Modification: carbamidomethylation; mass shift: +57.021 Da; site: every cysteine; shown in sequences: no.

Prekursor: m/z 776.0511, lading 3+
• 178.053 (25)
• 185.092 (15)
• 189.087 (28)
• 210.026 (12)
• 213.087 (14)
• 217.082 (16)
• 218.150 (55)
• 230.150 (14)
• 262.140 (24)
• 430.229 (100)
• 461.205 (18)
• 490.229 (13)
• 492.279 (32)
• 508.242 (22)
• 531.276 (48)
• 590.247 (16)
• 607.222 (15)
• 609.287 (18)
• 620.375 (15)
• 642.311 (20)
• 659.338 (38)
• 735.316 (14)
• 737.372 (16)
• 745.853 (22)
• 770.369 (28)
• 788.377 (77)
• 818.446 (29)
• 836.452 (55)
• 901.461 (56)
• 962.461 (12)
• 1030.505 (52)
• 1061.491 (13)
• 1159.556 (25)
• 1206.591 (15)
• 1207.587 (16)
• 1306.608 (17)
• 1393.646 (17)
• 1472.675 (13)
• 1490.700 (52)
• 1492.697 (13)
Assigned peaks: 218.150 (y2 +AK), 430.229 (y4 +PD), 531.276 (y5 +T), 659.338 (y6 +Q), 788.377 (y7 +E), 901.461 (y8 +L), 1030.505 (y9 +E), 1159.556 (y10 +E), 1306.608 (y11 +F), 1393.646 (y12 +S), 1490.700 (y13 +P), 745.853 (y13^2+), 217.082 (b2 +SE), 508.242 (b4 +KY), 609.287 (b5 +T), 836.452 (b7 +KV), 642.311 (y6-17), 490.229 (b4-18), 818.446 (b7-18), 189.087 (a2), 770.369 (precursor-17^3+), 185.092 (int. PS), 213.087 (int. PD), 230.150 (int. TK), 461.205 (int. PSFE), 492.279 (int. YTKV), 590.247 (int. PSFEE)
Possible peptides:
1. SEKYTKVPSFEELEQTPDAK, 99%
Modifications: none
Molecular formula: C103H160N24O37
Monoisotopic mass: 2325.1376 Da
Mass error: -2.6 ppm
Matched intensity: 82%
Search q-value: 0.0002
Precursor neutral mass: 2325.131 Da
Residues whose order the peaks leave open: S1-E2, K3-Y4, K6-V7, P17-D18, A19-K20

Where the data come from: The origin of the sample is Arabidopsis thaliana. Protease: trypsin. Which instrument and fragmentation? Q Exactive and HCD.